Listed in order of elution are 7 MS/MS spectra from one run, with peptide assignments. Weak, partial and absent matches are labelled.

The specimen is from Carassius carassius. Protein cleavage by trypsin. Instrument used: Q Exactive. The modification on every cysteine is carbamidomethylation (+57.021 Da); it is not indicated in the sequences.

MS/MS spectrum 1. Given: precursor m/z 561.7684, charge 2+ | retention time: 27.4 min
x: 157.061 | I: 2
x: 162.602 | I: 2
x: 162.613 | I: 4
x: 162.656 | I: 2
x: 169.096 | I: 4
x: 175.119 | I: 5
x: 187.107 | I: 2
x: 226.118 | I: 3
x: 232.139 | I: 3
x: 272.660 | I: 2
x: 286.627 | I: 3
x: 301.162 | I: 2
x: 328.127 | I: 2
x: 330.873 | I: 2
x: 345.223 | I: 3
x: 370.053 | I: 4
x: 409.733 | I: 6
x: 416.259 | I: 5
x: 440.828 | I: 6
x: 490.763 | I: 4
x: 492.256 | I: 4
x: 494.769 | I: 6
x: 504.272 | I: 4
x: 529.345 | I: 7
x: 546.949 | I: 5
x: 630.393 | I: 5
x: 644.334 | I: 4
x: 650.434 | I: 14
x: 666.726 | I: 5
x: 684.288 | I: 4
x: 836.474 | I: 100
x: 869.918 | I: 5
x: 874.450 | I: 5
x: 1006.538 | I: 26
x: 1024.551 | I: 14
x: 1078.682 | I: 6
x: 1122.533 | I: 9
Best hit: STS[Phospho]HTLALGR 50% or S[Phospho]TSHTLALGR 35% or ST[Phospho]SHTLALGR 10%
Positional isomers that this scan does not fully resolve.
Neutral mass: 1121.522 Da
Fragment annotation for the leading candidate:
  836.474 y8-98
  1122.533 p
  529.345 y5
  416.259 y4
  630.393 y6
  175.119 y1
  345.223 y3
  232.139 y2

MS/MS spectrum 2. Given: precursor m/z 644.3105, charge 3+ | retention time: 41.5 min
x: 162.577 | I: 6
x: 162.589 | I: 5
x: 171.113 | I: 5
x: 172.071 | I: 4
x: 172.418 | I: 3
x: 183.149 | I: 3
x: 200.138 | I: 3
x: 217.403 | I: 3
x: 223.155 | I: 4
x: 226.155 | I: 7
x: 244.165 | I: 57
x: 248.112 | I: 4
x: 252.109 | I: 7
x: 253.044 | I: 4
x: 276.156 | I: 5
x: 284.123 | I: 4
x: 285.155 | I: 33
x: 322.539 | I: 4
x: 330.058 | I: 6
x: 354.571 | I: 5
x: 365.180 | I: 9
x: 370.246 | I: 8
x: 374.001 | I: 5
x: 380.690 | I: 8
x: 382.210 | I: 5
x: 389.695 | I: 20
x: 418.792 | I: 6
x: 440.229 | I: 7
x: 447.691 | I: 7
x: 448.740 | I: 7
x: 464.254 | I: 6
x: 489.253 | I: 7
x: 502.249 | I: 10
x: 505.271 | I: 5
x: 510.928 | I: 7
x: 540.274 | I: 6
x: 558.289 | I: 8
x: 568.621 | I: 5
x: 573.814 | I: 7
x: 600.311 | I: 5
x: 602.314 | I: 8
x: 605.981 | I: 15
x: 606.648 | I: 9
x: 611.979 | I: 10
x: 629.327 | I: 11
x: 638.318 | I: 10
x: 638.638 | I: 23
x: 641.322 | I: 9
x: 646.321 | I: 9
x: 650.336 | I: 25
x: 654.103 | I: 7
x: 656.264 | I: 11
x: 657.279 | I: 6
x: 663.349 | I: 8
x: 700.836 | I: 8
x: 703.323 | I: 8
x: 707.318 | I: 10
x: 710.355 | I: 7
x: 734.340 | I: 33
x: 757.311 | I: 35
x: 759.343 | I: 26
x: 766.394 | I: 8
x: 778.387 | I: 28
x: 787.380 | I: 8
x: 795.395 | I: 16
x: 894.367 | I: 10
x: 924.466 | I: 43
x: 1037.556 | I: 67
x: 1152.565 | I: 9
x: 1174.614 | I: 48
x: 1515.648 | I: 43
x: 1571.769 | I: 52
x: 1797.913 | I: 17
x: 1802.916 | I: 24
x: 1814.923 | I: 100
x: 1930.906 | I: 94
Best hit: LGNLQHNFIHTTGSS[Phospho]PK 80% or LGNLQHNFIHTTGS[Phospho]SPK 10% or LGNLQHNFIHTT[Phospho]GSSPK 10%
Positional isomers that this scan does not fully resolve.
Neutral mass: 1929.910 Da
Fragment annotation for the leading candidate:
  1930.906 p
  1037.556 b9
  244.165 y2
  1174.614 b10
  924.466 b8
  1515.648 y13-18
  757.311 y7
  285.155 b3
  638.638 p-17(3+)
  795.395 b15-98(2+)
  629.327 b11-18(2+)
  656.264 y6
  894.367 y8
  646.321 b6-17
  703.323 y12(2+)
  558.289 y6-98
  380.690 b7-17(2+)
  663.349 b6
  447.691 y8(2+)
  226.155 y2-18
  171.113 b2

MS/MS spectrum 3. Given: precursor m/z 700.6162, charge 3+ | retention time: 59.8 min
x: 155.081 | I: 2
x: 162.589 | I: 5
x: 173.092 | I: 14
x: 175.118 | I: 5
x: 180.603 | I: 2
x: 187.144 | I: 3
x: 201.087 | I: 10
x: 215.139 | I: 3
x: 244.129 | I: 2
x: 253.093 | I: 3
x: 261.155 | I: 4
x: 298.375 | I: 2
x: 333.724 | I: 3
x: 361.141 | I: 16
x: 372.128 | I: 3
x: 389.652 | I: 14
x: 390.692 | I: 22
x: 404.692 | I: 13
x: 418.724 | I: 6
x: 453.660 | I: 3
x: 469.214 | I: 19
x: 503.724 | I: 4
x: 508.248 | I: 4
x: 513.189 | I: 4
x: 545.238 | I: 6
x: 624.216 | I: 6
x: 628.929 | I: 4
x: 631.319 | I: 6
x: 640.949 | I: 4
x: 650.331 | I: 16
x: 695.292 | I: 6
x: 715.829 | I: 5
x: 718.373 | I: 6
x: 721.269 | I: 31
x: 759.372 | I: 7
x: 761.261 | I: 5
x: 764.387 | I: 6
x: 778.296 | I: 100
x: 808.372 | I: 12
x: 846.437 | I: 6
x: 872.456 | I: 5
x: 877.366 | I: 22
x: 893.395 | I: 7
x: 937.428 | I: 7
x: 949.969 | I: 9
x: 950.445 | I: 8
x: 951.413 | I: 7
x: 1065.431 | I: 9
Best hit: HCSQLS[Phospho]LESTVGPCCER 95%
Chemical formula: C79H131N26O33PS3
Error: -0.2 ppm
Intensity explained: 58%
Bond coverage: 7 of 16
Neutral mass: 2098.827 Da
Fragment annotation:
  778.296 y6
  721.269 y5
  877.366 y7
  469.214 b8-98(2+)
  361.141 y5(2+)
  389.652 y6(2+)
  404.692 b7-98(2+)
  808.372 b7-98
  1065.431 y9
  937.428 b8-98
  695.292 b6-98
  624.216 y4
  761.261 y6-17
  175.118 y1
  513.189 b4
  155.081 internal GP

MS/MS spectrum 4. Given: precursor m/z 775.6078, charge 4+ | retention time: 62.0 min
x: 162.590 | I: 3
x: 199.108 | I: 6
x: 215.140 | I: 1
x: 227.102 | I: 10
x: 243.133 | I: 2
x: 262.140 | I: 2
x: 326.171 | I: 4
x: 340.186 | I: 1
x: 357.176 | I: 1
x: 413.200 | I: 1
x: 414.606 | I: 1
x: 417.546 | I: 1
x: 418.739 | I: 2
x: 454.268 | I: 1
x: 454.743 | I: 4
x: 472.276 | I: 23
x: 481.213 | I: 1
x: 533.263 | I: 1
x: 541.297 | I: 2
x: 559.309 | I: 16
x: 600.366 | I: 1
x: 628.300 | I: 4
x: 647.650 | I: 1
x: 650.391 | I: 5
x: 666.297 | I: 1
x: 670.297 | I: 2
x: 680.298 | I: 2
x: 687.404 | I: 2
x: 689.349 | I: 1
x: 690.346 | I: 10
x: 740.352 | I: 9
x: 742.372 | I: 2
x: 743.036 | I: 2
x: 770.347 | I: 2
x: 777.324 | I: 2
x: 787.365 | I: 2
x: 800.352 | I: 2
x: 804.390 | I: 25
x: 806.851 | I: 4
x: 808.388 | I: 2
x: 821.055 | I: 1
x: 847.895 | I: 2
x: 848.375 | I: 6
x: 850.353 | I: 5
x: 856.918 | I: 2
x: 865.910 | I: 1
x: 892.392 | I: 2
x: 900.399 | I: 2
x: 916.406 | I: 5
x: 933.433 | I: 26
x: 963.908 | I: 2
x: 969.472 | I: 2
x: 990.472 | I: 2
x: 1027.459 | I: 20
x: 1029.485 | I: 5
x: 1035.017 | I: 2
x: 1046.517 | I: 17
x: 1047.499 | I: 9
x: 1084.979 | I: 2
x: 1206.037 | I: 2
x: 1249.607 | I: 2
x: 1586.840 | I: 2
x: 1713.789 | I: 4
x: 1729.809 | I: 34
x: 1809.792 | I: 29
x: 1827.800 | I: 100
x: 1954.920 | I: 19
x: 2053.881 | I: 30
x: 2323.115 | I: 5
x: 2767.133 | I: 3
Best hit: KTPEGSAS[Phospho]PVQGQHGATNPELENMSPLDK 65% or KT[Phospho]PEGSASPVQGQHGATNPELENMSPLDK 20% or KTPEGS[Phospho]ASPVQGQHGATNPELENMSPLDK 15%
Positional isomers that this scan does not fully resolve.
Protein: Mitochondrial import receptor subunit TOM70 (LOC113050608, A0A6P6KCE3)
Protein positions: 55-83
Neutral mass: 3098.402 Da
Fragment annotation for the leading candidate:
  1827.800 b18
  1729.809 b18-98
  2053.881 b20
  1809.792 b18-18
  933.433 y8
  804.390 y7
  472.276 y4
  1027.459 b20(2+)
  1046.517 y9
  559.309 y5
  690.346 y6
  227.102 internal PE
  740.352 b8-98
  199.108 internal TP
  848.375 b17-18(2+)
  916.406 y8-17
  1029.485 y9-17
  326.171 internal PLD
  628.300 y11-17(2+)
  806.851 b16(2+)
  262.140 y2
  1206.037 y22-18(2+)
  808.388 y15(2+)
  1249.607 b13-98
  243.133 internal EL
  1035.017 b21-98(2+)
  787.365 y7-17
  541.297 y5-18
  454.268 y4-18
  340.186 internal PEL
  357.176 internal LEN
  413.200 internal SPLD
  215.140 internal EL-28

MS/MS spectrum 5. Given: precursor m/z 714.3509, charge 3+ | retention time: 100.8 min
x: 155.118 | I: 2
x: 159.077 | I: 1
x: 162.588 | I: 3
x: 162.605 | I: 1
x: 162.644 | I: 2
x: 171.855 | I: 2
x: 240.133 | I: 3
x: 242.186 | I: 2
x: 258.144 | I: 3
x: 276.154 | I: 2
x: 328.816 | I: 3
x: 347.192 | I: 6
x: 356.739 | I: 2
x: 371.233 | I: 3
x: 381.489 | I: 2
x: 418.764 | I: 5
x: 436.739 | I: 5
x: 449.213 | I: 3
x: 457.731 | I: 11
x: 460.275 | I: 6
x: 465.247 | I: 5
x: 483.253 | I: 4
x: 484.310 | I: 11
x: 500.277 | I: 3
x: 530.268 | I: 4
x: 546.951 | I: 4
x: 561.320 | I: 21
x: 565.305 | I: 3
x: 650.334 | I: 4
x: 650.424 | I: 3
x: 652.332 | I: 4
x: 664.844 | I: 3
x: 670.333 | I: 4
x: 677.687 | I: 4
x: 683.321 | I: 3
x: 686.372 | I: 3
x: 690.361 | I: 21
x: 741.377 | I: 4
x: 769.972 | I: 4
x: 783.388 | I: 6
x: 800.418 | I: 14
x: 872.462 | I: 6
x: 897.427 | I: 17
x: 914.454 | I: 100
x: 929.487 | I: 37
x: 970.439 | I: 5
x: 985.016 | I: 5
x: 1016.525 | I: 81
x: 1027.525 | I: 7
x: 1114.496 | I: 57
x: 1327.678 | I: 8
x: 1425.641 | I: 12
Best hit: KLELSDNNISGS[Phospho]LETLAEK 99%
Chemical formula: C87H150N23O37P
Error: +0.4 ppm
Intensity explained: 81%
Bond coverage: 13 of 18
Neutral mass: 2140.031 Da
Fragment annotation:
  914.454 b8
  1016.525 y10-98
  1114.496 y10
  929.487 y9-98
  690.361 y6
  561.320 y5
  897.427 b8-17
  800.418 b7
  457.731 b8(2+)
  484.310 b4
  1027.525 b9
  783.388 b7-17
  460.275 y4
  872.462 y8-98
  347.192 y3
  436.739 y8-98(2+)
  465.247 y9-98(2+)
  970.439 y8
  258.144 y2-18
  686.372 b6
  565.305 y11-98(2+)
  371.233 b3
  449.213 b8-17(2+)
  276.154 y2
  242.186 b2

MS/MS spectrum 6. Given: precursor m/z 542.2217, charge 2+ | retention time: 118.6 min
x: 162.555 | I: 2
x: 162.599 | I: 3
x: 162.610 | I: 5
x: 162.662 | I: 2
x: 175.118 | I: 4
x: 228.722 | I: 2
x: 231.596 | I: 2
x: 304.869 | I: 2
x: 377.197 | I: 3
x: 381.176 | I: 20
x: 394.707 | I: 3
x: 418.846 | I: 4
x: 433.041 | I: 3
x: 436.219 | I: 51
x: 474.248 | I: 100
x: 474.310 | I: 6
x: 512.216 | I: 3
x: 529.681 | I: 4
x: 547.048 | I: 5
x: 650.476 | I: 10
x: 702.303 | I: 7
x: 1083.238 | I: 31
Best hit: [Gln->pyro-Glu]-QSIS[Phospho]MPAMR 80% or [Gln->pyro-Glu]-QS[Phospho]ISMPAMR 15%
Positional isomers that this scan does not fully resolve.
Protein: Tumor protein D54-like isoform X1 (LOC113041168, A0A6P6J558)
Protein positions: 173-181
Neutral mass: 1082.429 Da
Fragment annotation for the leading candidate:
  474.248 y4
  381.176 b4-98
  175.118 y1
  512.216 b5-98
  377.197 y3

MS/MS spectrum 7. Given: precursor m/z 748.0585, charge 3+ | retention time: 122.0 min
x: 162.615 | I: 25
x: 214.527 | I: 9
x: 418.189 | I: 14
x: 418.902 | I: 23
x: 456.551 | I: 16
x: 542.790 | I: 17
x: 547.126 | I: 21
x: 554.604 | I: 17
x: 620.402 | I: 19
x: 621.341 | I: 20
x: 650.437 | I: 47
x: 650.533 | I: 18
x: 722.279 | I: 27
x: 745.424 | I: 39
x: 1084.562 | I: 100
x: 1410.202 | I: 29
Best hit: QAS[Phospho]LNQPIILPNQSSPVLSR 60%
Neutral mass: 2241.154 Da
Fragment annotation:
  1084.562 y10
  745.424 y7
  722.279 b6
  542.790 y10(2+)